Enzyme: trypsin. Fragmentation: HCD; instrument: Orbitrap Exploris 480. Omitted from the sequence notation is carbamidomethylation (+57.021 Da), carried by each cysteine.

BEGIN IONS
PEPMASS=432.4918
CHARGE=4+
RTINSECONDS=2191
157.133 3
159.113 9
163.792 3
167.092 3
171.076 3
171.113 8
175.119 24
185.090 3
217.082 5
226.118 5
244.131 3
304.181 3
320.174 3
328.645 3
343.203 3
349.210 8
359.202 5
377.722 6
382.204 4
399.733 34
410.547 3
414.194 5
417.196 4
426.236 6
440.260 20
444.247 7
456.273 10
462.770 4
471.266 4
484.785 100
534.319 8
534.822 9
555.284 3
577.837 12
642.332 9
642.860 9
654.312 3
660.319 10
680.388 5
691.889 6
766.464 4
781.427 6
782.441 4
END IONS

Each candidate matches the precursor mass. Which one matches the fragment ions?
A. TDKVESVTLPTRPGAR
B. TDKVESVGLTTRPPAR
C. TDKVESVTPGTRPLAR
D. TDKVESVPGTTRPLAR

Answer: B, TDKVESVGLTTRPPAR.

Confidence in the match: 99%
Peak labels:
171.113	int. GL
175.119	y1
217.082	b2
244.131	int. DK
343.203	y3
349.210	y6^2
359.202	int. TTR
399.733	y7^2
426.236	b4-18
440.260	y4
444.247	b4
456.273	y8^2
484.785	y9^2
534.319	y10^2
534.822	y10^2 M+1
555.284	b5-18
577.837	y11^2
660.319	b6
680.388	y6-17
691.889	y13^2
781.427	y7-17